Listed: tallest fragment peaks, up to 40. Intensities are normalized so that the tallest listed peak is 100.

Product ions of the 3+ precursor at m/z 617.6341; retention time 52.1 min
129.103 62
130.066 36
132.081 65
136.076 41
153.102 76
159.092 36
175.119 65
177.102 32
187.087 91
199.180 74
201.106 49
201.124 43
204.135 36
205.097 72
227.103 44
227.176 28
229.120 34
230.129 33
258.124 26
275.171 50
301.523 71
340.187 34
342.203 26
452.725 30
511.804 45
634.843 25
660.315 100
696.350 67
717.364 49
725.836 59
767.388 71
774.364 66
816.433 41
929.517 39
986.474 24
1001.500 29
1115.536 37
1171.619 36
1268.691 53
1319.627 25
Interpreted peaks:
y1 +R 175.119
y6 696.350
y7 +A 767.388
y8++ +H 452.725
y9 +P 1001.500
y11 +GG 1115.536
y13 +GF 1319.627
y13++ 660.315
y14++ +M 725.836
y15++ +P 774.364
b2 +FG 205.097
b2-H2O 187.087
a2 177.102
immonium Y 136.076
First choice: FGVPMGFGGPHAGYMAVR, confident, 99%
Theoretical neutral mass: 1849.8756 Da | Precursor mass error: +2.6 ppm | From protein: Glycine dehydrogenase (decarboxylating) (gcvP, A0ABY6I1X6)

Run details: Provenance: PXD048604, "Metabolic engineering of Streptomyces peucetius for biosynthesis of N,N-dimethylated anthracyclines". The biological material was derived from Streptomyces peucetius subsp. caesius. Protease: trypsin. Instrument: Q Exactive HF (fragmentation by HCD).